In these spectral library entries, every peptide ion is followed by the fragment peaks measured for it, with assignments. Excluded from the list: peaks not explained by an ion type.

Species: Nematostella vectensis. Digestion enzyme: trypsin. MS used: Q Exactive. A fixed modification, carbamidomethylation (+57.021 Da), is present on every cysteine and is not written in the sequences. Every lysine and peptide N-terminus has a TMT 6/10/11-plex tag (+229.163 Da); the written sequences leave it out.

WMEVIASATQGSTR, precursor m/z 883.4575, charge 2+
101.071: 2.0 (immonium Q)
112.086: 2.3 (immonium R-NH3)
158.092: 2.6 (y1-NH3)
175.118: 10.7 (y1)
230.169: 100.0 (intact tag)
259.139: 2.3 (y2-NH3)
388.253: 6.8 (a1)
403.192: 1.7 (y4-NH3)
416.247: 17.7 (b1)
420.218: 1.9 (y4)
519.291: 1.6 (a2)
547.287: 7.3 (b2)
648.332: 3.0 (a3)
676.329: 21.7 (b3)
720.359: 2.1 (y7)
775.397: 15.6 (b4)
807.390: 4.7 (y8)
874.445: 8.6 (precursor-H2O²⁺)
878.427: 10.5 (y9)
888.480: 9.3 (b5)
959.517: 7.3 (b6)
991.511: 10.5 (y10)
1028.536: 1.7 (b7-H2O)
1046.549: 4.3 (b7)
1090.578: 9.7 (y11)
1099.579: 3.1 (b8-H2O)
1219.622: 10.6 (y12)
1350.660: 16.7 (y13)
Confidence: 0.99